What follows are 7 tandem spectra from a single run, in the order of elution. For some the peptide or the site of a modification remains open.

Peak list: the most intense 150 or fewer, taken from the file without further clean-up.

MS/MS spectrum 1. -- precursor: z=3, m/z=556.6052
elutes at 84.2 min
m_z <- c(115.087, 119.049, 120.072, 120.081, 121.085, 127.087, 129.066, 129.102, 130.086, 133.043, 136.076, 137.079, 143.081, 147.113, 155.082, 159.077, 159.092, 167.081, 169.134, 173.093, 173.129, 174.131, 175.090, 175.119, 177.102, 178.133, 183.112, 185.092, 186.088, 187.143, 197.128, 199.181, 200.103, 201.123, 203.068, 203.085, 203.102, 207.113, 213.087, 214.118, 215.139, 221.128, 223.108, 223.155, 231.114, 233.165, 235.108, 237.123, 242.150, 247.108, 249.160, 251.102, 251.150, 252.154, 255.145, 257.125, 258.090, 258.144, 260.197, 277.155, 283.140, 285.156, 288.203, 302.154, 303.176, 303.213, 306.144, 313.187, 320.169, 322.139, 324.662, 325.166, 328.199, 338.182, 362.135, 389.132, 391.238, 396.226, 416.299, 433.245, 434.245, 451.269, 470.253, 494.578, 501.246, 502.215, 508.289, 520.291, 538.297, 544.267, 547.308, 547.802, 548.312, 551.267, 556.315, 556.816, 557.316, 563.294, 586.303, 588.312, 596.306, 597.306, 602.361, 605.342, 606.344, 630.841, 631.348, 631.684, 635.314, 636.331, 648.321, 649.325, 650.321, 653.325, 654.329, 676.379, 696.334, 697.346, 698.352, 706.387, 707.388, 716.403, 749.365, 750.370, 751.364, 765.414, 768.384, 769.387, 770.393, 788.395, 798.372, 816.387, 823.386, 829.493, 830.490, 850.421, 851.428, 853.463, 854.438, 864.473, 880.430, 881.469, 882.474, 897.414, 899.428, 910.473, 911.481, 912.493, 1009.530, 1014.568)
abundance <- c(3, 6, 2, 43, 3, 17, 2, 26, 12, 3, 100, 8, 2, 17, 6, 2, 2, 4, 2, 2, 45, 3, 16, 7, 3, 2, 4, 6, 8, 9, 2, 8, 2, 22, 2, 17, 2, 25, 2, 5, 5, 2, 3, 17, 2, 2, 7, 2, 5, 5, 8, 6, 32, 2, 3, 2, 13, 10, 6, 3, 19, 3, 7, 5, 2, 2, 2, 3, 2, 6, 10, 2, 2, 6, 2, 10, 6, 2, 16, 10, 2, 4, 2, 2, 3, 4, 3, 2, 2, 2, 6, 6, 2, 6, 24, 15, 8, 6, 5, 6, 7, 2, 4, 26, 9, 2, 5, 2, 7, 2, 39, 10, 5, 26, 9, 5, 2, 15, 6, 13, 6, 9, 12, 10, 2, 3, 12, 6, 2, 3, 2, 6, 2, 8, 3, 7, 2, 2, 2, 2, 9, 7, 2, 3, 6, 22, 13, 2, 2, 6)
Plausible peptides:
1. HLSLSDYTTPC[+57.0215]MLK at M+2	99%
Modified residues: carbamidomethylation on C11
Theoretical neutral mass: 1664.7902 Da
Matched intensity: 35%
Cleavages seen: 12 of 13
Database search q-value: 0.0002
Species: Nematostella vectensis
Fragment assignments:
147.113 → y1
260.197 → y2
391.238 → y3
551.267 → y4
648.321 → y5
324.662 → y5(2+)
749.365 → y6
850.421 → y7
251.150 → b2
338.182 → b3
451.269 → b4
538.297 → b5
653.325 → b6
816.387 → b7
129.102 → y1-H2O
130.086 → y1-NH3
320.169 → b3-H2O
520.291 → b5-H2O
635.314 → b6-H2O
798.372 → b7-H2O
899.428 → b8-H2O
223.155 → a2
788.395 → a7
389.132 → int. PC[+57.0215]M
502.215 → int. PC[+57.0215]ML
133.043 → imm(C(cam))
136.076 → imm(Y)
137.079 → imm(Y) isotope
252.154 → b2 isotope
325.166 → y5(2+) isotope
649.325 → y5 isotope
654.329 → b6 isotope
750.370 → y6 isotope
851.428 → y7 isotope

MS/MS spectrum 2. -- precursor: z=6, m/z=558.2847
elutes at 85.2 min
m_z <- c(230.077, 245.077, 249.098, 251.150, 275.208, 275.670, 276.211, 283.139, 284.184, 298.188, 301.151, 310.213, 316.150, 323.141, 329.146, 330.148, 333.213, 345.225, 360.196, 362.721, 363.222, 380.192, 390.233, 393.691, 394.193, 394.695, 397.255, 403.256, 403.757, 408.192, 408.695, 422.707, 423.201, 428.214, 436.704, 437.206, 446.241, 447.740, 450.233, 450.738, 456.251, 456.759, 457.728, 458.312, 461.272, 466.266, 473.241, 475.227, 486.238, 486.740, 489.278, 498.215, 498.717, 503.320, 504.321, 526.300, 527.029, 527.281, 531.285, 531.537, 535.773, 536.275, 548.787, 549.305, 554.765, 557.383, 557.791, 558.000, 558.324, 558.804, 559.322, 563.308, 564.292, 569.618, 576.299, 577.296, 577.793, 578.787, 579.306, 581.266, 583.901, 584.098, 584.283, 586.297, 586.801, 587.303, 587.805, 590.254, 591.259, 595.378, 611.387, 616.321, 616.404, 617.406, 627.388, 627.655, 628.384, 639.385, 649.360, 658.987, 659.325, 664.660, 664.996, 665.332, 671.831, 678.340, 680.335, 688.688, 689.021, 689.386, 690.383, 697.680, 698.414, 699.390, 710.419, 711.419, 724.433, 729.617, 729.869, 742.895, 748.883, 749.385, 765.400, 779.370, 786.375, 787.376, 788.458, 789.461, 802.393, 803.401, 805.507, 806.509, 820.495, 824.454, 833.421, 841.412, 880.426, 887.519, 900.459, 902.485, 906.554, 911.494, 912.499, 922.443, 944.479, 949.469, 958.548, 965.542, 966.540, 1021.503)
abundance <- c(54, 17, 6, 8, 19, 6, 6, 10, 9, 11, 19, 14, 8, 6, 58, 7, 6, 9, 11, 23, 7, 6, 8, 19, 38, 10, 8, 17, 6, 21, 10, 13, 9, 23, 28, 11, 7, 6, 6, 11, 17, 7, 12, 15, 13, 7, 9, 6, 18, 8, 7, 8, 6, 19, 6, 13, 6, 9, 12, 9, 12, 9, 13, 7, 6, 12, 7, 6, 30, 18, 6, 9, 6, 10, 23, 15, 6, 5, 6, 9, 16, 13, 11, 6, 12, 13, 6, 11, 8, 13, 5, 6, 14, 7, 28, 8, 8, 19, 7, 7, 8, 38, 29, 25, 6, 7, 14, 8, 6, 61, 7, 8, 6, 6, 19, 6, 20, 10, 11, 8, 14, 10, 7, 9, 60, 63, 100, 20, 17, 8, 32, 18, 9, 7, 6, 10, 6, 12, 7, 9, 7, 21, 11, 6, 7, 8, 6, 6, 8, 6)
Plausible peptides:
1. GAVHSEPH[+57.0215]VVTVNGQHLGDVEDVSNAIEHLK	30%
Fragment assignments:
397.255 → y3
526.300 → y4
639.385 → y5
710.419 → y6
824.454 → y7
911.494 → y8
456.251 → y8(2+)
581.266 → b6
436.704 → b8(2+)
486.238 → b9(2+)
535.773 → b10(2+)
586.297 → b11(2+)
569.618 → b16(3+)
664.660 → b19(3+)
697.680 → b20(3+)
447.740 → y8-NH3(2+)
437.206 → b8(2+) isotope
486.740 → b9(2+) isotope
536.275 → b10(2+) isotope
664.996 → b19(3+) isotope
665.332 → b19(3+) 2nd isotope
711.419 → y6 isotope
912.499 → y8 isotope

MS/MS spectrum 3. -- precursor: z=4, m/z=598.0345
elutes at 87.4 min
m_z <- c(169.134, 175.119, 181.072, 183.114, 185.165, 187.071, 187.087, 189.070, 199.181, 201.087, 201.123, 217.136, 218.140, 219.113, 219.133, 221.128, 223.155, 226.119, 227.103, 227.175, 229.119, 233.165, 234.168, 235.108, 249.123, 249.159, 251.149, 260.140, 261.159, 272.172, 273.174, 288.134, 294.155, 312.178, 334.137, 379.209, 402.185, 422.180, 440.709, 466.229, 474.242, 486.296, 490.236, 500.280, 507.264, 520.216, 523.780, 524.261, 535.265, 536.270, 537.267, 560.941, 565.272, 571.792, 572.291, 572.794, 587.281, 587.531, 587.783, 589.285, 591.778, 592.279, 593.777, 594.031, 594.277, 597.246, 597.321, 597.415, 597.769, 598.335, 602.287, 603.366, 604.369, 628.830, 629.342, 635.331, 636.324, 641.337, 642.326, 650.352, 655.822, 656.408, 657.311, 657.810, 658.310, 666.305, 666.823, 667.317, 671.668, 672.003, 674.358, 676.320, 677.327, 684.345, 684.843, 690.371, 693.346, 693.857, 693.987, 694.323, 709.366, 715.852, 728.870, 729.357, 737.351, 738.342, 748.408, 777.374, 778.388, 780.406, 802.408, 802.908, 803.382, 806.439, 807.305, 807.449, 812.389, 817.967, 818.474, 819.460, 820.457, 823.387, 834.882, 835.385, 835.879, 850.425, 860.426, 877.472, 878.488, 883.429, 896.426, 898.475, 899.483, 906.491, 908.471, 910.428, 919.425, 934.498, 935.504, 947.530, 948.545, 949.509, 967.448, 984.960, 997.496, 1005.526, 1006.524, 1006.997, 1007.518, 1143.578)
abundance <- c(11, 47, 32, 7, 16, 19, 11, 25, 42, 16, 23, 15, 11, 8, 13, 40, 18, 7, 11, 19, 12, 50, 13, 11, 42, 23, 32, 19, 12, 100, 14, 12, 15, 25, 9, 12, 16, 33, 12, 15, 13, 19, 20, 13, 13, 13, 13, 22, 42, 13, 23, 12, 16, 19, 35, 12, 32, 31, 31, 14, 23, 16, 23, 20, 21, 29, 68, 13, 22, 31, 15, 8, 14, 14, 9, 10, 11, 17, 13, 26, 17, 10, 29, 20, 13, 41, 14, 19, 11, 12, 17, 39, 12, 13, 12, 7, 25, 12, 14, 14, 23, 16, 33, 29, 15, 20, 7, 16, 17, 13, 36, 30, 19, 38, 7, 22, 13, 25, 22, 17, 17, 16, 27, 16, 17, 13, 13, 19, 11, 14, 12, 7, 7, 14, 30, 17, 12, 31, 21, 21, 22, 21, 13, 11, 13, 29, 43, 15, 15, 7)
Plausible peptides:
1. [+43.0058]-HLQDAIDNEKHLEHMLSC[+57.0215]R	85%
Modified residues: carbamylation on the N-terminus and carbamidomethylation on C18
Theoretical neutral mass: 2388.1063 Da
Matched intensity: 16%
Cleavages seen: 12 of 18
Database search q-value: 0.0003
Species: Nematostella vectensis
Fragment assignments:
175.119 → y1
422.180 → y3
535.265 → y4
666.305 → y5
402.185 → y6(2+)
591.778 → y9(2+)
655.822 → y10(2+)
777.374 → y12(2+)
834.882 → y13(2+)
181.072 → b1
294.155 → b2
729.357 → b12(2+)
520.216 → b4-NH3
919.425 → b15-NH3(2+)
593.777 → precursor-NH3(4+)
536.270 → y4 isotope
592.279 → y9(2+) isotope
594.031 → precursor-NH3(4+) isotope
594.277 → precursor-NH3(4+) 2nd isotope
835.385 → y13(2+) isotope

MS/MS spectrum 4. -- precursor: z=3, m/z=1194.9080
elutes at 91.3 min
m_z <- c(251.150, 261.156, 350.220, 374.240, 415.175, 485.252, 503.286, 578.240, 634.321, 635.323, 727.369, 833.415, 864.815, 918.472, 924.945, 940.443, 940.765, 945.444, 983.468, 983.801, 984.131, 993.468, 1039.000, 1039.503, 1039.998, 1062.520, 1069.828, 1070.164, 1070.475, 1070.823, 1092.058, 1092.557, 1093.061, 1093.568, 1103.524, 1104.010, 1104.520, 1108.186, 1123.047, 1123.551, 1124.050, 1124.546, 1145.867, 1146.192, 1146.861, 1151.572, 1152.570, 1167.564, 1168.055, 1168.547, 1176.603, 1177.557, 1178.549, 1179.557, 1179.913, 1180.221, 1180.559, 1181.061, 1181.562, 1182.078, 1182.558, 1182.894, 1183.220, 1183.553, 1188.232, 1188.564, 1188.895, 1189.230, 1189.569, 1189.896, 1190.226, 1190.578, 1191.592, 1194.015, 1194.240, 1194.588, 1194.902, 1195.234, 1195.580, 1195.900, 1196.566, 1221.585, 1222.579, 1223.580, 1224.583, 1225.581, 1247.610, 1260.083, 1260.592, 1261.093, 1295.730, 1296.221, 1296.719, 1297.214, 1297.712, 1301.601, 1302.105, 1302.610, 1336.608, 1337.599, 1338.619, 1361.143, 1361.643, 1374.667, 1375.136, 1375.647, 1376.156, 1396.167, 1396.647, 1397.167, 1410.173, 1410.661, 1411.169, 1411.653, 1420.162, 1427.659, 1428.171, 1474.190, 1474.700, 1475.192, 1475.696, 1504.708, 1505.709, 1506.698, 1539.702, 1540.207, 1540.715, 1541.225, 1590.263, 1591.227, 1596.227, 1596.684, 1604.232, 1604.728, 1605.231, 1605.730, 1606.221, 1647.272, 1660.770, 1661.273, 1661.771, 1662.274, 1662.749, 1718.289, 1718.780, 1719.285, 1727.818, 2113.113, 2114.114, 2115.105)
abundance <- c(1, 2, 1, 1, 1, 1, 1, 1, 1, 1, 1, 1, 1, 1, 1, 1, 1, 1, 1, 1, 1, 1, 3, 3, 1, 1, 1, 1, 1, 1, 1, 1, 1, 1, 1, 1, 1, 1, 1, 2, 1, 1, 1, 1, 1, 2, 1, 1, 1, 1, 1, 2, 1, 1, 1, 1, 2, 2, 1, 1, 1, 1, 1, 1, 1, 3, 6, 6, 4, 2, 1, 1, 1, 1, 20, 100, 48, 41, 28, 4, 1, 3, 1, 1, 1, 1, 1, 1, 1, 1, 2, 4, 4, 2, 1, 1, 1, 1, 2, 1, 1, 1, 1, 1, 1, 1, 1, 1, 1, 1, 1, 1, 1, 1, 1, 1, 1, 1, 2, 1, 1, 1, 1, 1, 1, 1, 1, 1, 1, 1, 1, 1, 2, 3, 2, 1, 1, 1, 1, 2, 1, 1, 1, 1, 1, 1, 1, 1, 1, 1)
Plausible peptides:
1. ARQELEHELDDLNERLDEQGGATQAQMELNK at M+2	99%
Modified residues: none
Theoretical neutral mass: 3579.6860 Da
Matched intensity: 27%
Cleavages seen: 16 of 30
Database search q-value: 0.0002
Species: Nematostella vectensis
Fragment assignments:
261.156 → y2
374.240 → y3
503.286 → y4
634.321 → y5
833.415 → y7
1062.520 → y9
1247.610 → y12
1504.708 → y14
1123.047 → y20(2+)
1180.559 → y21(2+)
1427.659 → y25(2+)
485.252 → b4
727.369 → b6
993.468 → b8
1221.585 → b10
1336.608 → b11
924.945 → b15(2+)
1039.000 → b17(2+)
1103.524 → b18(2+)
1167.564 → b19(2+)
1260.083 → b22(2+)
1374.667 → b24(2+)
1410.173 → b25(2+)
1474.190 → b26(2+)
1539.702 → b27(2+)
1604.232 → b28(2+)
1660.770 → b29(2+)
1540.207 → y27-NH3(2+)
1301.601 → b23-H2O(2+)
1188.232 → precursor-H2O(3+)
1188.564 → precursor-NH3(3+)
1194.240 → precursor(3+)
635.323 → y5 isotope
1039.503 → b17(2+) isotope
1039.998 → b17(2+) 2nd isotope
1123.551 → y20(2+) isotope
1124.050 → y20(2+) 2nd isotope
1124.546 → y20(2+) 3rd isotope
1168.055 → b19(2+) isotope
1168.547 → b19(2+) 2nd isotope
1181.061 → y21(2+) isotope
1181.562 → y21(2+) 2nd isotope
1188.895 → precursor-NH3(3+) isotope
1189.230 → precursor-NH3(3+) 2nd isotope
1189.569 → precursor-NH3(3+) 3rd isotope
1222.579 → b10 isotope
1223.580 → b10 2nd isotope
1224.583 → b10 3rd isotope
1260.592 → b22(2+) isotope
1261.093 → b22(2+) 2nd isotope
1302.105 → b23-H2O(2+) isotope
1302.610 → b23-H2O(2+) 2nd isotope
1337.599 → b11 isotope
1428.171 → y25(2+) isotope
1474.700 → b26(2+) isotope
1475.192 → b26(2+) 2nd isotope
1475.696 → b26(2+) 3rd isotope
1505.709 → y14 isotope
1540.715 → y27-NH3(2+) isotope
1541.225 → y27-NH3(2+) 2nd isotope
1604.728 → b28(2+) isotope
1605.231 → b28(2+) 2nd isotope
1605.730 → b28(2+) 3rd isotope
1661.273 → b29(2+) isotope
1661.771 → b29(2+) 2nd isotope
1662.274 → b29(2+) 3rd isotope

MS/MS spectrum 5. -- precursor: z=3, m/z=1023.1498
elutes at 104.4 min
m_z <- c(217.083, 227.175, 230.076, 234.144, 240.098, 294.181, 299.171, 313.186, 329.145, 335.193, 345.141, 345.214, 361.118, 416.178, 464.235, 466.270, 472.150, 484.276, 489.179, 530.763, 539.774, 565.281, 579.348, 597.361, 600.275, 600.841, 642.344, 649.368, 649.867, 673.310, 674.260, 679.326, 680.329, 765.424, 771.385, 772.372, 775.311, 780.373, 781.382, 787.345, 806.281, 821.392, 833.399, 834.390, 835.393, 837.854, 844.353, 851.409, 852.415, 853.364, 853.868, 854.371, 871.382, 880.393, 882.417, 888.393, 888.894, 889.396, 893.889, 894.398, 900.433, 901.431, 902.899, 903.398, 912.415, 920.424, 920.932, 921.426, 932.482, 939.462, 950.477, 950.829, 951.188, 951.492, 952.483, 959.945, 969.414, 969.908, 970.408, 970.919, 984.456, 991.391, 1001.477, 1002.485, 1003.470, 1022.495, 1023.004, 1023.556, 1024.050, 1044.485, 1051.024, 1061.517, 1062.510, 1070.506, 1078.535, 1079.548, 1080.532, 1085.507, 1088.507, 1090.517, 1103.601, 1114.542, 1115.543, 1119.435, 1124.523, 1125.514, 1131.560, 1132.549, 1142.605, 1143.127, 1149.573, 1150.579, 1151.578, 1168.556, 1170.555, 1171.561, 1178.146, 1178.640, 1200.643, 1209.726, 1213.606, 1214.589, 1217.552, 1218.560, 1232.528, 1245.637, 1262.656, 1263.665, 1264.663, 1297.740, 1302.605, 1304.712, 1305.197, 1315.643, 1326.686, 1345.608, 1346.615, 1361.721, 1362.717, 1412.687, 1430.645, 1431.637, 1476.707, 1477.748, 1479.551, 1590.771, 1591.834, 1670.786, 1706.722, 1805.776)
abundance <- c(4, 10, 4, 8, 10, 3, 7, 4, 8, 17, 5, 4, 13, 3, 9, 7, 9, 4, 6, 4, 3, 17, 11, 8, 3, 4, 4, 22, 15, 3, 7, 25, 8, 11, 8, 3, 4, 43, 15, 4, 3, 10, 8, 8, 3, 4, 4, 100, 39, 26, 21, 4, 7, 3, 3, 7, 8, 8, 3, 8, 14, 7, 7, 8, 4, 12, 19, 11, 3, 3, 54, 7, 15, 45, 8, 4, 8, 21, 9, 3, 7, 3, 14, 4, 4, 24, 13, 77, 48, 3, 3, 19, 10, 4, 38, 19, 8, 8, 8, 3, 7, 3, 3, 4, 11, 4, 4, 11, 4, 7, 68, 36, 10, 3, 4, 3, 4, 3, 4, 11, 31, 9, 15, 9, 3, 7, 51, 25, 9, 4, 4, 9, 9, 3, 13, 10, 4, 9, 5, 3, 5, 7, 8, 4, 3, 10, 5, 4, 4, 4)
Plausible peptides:
1. ILGKDDEETSEQMNDVLAQVATNTETSK at M+1	85%
Modified residues: none
Theoretical neutral mass: 3065.4347 Da
Matched intensity: 55%
Cleavages seen: 20 of 27
Species: Nematostella vectensis
Fragment assignments:
234.144 → y2
335.193 → y3
464.235 → y4
565.281 → y5
679.326 → y6
780.373 → y7
851.409 → y8
950.477 → y9
1078.535 → y10
539.774 → y10(2+)
1149.573 → y11
1262.656 → y12
1361.721 → y13
227.175 → b2
642.344 → b6
771.385 → b7
900.433 → b8
1001.477 → b9
1088.507 → b10
1217.552 → b11
1345.608 → b12
673.310 → b12(2+)
853.364 → b15(2+)
902.899 → b16(2+)
833.399 → y8-H2O
834.390 → y8-NH3
1061.517 → y10-NH3
530.763 → y10-H2O(2+)
1131.560 → y11-H2O
1132.549 → y11-NH3
1245.637 → y12-NH3
882.417 → b8-H2O
984.456 → b9-NH3
1070.506 → b10-H2O
600.275 → b11-H2O(2+)
844.353 → b15-H2O(2+)
893.889 → b16-H2O(2+)
217.083 → int. SE
230.076 → int. ND
299.171 → int. AQV
313.186 → int. LAQ
329.145 → int. NDV
345.141 → int. SEQ
361.118 → int. MND
416.178 → int. GKDD
489.179 → int. QMND
680.329 → y6 isotope
781.382 → y7 isotope
835.393 → y8-NH3 isotope
852.415 → y8 isotope
853.868 → b15(2+) isotope
854.371 → b15(2+) 2nd isotope
894.398 → b16-H2O(2+) isotope
901.431 → b8 isotope
903.398 → b16(2+) isotope
1002.485 → b9 isotope
1079.548 → y10 isotope
1150.579 → y11 isotope
1151.578 → y11 2nd isotope
1218.560 → b11 isotope
1263.665 → y12 isotope
1264.663 → y12 2nd isotope
1346.615 → b12 isotope
1362.717 → y13 isotope

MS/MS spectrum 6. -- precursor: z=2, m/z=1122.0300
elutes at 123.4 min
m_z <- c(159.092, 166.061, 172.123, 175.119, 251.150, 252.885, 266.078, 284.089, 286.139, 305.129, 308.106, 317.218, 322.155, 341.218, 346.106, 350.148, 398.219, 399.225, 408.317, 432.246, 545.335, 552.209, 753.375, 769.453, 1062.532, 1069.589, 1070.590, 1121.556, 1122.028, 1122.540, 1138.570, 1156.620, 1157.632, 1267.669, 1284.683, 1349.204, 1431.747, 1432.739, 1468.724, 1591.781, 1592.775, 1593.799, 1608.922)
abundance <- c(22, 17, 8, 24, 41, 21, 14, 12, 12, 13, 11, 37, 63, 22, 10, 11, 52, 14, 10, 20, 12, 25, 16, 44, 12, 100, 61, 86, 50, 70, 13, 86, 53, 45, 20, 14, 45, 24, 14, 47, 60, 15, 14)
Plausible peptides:
1. WYSDVC[+57.0215]FQSPGQELIDGLK at M+1	99%
Modified residues: carbamidomethylation on C6
Theoretical neutral mass: 2241.0412 Da
Matched intensity: 56%
Cleavages seen: 10 of 18
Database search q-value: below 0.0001
Fragment assignments:
317.218 → y3
432.246 → y4
545.335 → y5
1069.589 → y10
1156.620 → y11
1284.683 → y12
1431.747 → y13
1591.781 → y14
350.148 → b2
552.209 → b4
769.453 → y7-H2O
322.155 → a2
286.139 → int. IDG
308.106 → int. C[+57.0215]F
399.225 → int. LIDG
159.092 → imm(W)
1070.590 → y10 isotope
1157.632 → y11 isotope
1432.739 → y13 isotope
1592.775 → y14 isotope

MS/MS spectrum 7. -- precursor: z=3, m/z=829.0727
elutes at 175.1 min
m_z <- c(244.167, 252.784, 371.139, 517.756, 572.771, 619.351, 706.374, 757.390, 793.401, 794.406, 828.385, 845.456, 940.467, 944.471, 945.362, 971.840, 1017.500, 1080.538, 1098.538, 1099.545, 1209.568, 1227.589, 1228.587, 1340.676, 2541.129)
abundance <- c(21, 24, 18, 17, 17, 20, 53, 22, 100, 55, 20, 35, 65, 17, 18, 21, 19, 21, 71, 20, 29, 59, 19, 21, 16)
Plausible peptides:
1. TTQGESPKTSSSGHGQHSSRTAVR at M+2	60%
Fragment assignments:
940.467 → y18(2+)
1017.500 → b10

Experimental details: Sample organism: Nematostella vectensis. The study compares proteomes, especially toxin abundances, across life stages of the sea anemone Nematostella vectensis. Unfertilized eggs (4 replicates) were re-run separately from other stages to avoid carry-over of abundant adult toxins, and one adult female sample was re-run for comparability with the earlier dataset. Proteolytic enzyme: trypsin. The instrument was Q Exactive, and the fragmentation method was HCD.